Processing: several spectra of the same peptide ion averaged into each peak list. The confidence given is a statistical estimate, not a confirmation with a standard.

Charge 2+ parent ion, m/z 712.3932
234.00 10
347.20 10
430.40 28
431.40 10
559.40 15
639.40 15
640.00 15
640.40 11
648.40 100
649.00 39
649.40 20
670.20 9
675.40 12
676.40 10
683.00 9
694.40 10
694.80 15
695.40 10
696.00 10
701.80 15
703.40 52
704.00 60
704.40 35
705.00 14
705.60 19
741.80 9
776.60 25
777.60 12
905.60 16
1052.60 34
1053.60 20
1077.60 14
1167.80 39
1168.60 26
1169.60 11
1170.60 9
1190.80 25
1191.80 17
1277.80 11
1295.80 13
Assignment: KKDFETSQLLSK - near certain
PTMs: none
Formula: C63H106N16O21
Intensity explained: 51%
Stretches of unproven order: S7-L9
Labelled peaks:
  234.00 y2
  347.20 y3
  639.40 b11++ or y11-H2O++
  648.40 b5
  675.40 y6
  703.40 p-H2O++
  776.60 y7
  777.60 y7 isotope
  905.60 y8
  1052.60 y9
  1053.60 y9 isotope
  1077.60 b9
  1167.80 y10
  1190.80 b10
  1191.80 b10 isotope
  1277.80 b11
  1295.80 y11

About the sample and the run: The sample was prepared from Danio rerio. The experiment used CID for fragmentation. Expect fragment mass errors of up to 0.5 m/z.